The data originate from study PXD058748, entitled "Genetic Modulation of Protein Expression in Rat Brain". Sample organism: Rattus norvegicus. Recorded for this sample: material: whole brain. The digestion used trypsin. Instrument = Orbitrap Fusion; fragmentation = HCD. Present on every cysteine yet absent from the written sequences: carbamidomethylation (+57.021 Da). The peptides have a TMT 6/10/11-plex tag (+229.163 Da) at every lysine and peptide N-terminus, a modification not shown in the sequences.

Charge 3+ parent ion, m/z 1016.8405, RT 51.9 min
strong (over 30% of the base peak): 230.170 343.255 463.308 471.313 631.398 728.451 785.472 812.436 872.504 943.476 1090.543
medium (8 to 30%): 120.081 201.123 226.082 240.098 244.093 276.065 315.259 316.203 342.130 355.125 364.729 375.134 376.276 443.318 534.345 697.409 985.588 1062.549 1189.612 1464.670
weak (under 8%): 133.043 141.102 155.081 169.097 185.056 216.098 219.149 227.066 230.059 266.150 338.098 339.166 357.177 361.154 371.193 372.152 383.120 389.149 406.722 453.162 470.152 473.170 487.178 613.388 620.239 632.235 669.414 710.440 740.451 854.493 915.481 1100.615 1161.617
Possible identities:
  IQPEDMFVCDINEQDISGPPASK (confidence 99%)
Modified residues: only the fixed ones
Chemical formula: C126[13C]8H212N30[15N]2O44S2
Error: +0.4 ppm
Matched intensity: 93%
Backbone bonds with an ion: 17 of 22
Taxon: Rattus norvegicus
Peak annotations: [(120.081, "Imm-F"), (133.043, "Imm-C(cam)"), (141.102, "int PA-CO"), (155.081, "int GP"), (169.097, "int PA"), (201.123, "int IS"), (216.098, "int NE-CO"), (226.082, "int NE-H2O"), (230.170, "whole tag"), (244.093, "int NE"), (266.150, "int PPA"), (276.065, "int CD"), (315.259, "a_1+"), (316.203, "y_4++"), (339.166, "int SGPP"), (342.130, "int PED"), (343.255, "b_1+"), (357.177, "int INE"), (364.729, "y_5++"), (372.152, "int NEQ"), (375.134, "int VCD"), (376.276, "y_1+"), (389.149, "int CDI"), (443.318, "a_2+"), (463.308, "y_2+"), (471.313, "b_2+"), (473.170, "int PEDM"), (487.178, "int NEQD"), (534.345, "y_3+"), (613.388, "y_4-H2O+"), (620.239, "int PEDMF"), (631.398, "y_4+"), (669.414, "a_4+"), (697.409, "b_4+"), (710.440, "y_5-H2O+"), (728.451, "y_5+"), (785.472, "y_6+"), (812.436, "b_5+"), (854.493, "y_7-H2O+"), (872.504, "y_7+"), (915.481, "a_6+"), (943.476, "b_6+"), (985.588, "y_8+"), (1062.549, "a_7+"), (1090.543, "b_7+"), (1100.615, "y_9+"), (1161.617, "a_8+"), (1189.612, "b_8+"), (1464.670, "b_10+")]